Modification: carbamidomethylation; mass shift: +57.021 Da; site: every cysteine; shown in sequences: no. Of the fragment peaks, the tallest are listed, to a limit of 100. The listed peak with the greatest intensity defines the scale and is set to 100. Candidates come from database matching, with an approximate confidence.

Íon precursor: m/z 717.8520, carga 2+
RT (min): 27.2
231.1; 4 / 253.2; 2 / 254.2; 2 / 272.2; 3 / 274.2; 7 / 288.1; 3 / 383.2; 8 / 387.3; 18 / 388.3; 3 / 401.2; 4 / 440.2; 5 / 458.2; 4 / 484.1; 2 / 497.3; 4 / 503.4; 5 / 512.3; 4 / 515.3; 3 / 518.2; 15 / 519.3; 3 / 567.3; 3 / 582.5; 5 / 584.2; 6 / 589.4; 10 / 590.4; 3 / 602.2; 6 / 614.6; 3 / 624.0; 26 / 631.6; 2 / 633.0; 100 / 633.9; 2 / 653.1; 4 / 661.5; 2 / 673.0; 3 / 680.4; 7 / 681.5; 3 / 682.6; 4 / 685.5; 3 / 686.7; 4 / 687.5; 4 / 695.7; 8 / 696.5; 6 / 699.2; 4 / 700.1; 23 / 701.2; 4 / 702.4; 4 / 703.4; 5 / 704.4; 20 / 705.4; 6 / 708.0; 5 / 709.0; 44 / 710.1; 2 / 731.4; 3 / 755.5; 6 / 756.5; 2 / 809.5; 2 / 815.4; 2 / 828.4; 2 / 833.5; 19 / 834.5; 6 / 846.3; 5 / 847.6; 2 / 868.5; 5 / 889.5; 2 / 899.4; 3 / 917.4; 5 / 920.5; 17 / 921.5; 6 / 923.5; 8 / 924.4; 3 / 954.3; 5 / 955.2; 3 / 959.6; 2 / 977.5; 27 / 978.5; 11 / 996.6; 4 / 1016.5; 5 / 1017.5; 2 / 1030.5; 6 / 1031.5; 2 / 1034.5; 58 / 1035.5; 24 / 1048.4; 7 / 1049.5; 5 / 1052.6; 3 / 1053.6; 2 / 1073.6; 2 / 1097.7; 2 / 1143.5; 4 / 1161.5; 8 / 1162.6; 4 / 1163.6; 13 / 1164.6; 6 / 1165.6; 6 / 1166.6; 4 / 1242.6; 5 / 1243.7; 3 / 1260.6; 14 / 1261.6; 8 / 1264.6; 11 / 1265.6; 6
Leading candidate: AVTEGGSEDAMLVR 0.99
Modified residues: none; Chemical formula: C58H99N17O23S; Monoisotopic mass: 1433.6820 Da; Precursor mass error: +5.2 ppm; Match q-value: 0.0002; Species: Mycobacterium tuberculosis; Neutral mass: 1433.689 Da
Identified fragments: b3 at 272.2; y2 at 274.2; b4-H2O at 383.2; y3 at 387.3; y3 iso1 at 388.3; b4 at 401.2; b5-H2O at 440.2; b5 at 458.2; b6-H2O at 497.3; b6 at 515.3; y4 at 518.2; y4 iso1 at 519.3; b7-H2O at 584.2; y5 at 589.4; y5 iso1 at 590.4; b7 at 602.2; y12-H2O²⁺ at 624.0; y12²⁺ at 633.0; y6 at 704.4; y6 iso1 at 705.4; precursor-H2O²⁺ at 709.0; b8 at 731.4; y7-H2O at 815.4; b9-H2O at 828.4; y7 at 833.5; y7 iso1 at 834.5; b9 at 846.3; b10-H2O at 899.4; b10 at 917.4; y8 at 920.5; y8 iso1 at 921.5; y9 at 977.5; y9 iso1 at 978.5; y10-H2O at 1016.5; b11-H2O at 1030.5; b11-H2O iso1 at 1031.5; y10 at 1034.5; y10 iso1 at 1035.5; b11 at 1048.4; b11 iso1 at 1049.5; b12-H2O at 1143.5; b12 at 1161.5; b12 iso1 at 1162.6; y11 at 1163.6; y11 iso1 at 1164.6; b13-H2O at 1242.6; b13-H2O iso1 at 1243.7; b13 at 1260.6; b13 iso1 at 1261.6; y12 at 1264.6; y12 iso1 at 1265.6

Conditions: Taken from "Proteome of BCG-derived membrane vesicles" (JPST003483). Sample origin: Mycobacterium tuberculosis variant bovis BCG. Experimental condition: strain: BCG; material: membrane vesicles; extract: SDS-PAGE in-gel tryptic digest. The protein sample was treated with trypsin for digestion. Note that the instrument was LTQ Orbitrap Velos Pro. Fragments were measured at unit resolution, so match them within 0.5 m/z.